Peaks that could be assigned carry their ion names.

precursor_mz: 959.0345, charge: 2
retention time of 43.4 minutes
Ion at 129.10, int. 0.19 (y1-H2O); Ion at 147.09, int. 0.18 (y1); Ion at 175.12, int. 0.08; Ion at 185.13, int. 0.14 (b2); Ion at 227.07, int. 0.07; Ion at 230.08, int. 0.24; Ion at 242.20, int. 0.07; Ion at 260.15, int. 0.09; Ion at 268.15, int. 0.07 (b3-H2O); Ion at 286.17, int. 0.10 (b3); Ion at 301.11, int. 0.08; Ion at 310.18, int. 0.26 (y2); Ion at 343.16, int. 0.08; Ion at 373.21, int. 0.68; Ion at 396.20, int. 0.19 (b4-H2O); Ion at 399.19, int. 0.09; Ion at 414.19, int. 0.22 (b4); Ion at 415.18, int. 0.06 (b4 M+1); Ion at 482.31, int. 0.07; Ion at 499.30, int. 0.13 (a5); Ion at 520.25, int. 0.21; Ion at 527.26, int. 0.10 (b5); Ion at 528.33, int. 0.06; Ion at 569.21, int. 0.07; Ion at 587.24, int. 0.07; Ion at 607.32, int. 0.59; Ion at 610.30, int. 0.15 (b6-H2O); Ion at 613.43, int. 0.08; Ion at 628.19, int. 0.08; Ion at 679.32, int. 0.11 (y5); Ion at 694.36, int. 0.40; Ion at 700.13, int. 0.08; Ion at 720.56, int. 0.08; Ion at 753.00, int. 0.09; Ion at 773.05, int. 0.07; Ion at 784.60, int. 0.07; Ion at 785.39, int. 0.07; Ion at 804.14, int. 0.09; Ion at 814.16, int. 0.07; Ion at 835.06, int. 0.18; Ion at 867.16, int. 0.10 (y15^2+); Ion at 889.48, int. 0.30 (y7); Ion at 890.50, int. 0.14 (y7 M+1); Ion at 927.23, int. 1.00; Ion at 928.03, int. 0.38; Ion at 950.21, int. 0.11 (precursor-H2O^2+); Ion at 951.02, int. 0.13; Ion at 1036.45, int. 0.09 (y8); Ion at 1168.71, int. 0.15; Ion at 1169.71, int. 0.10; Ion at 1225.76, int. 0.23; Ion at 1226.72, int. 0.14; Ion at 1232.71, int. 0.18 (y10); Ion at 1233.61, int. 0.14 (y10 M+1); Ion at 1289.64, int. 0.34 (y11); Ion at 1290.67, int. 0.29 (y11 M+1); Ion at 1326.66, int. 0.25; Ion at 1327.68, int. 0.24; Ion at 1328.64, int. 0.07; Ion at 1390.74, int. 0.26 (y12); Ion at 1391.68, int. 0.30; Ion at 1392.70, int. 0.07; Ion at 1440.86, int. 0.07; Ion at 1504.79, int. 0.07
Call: LATQLTGPVM(ox)PIRNVYK
Chance of being right: 0.99
Lower-ranked matches: none found
PTMs: oxidation on M10 | Elemental formula: C86H145N23O24S | Mass error: -0.5 ppm | Explained intensity: 35% | Cleavages seen: 11 of 16 | Taxon: Mus musculus | Neutral mass: 1916.054 Da | Order not shown by the fragments: L1-A2, P8-V9, P11-I12, R13-V15

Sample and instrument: Species: Mus musculus. Enzyme used for proteolysis: trypsin. Peptides were fragmented with HCD and the spectra were recorded on Orbitrap Fusion. The fragment scans are low resolution (about ±0.5 m/z).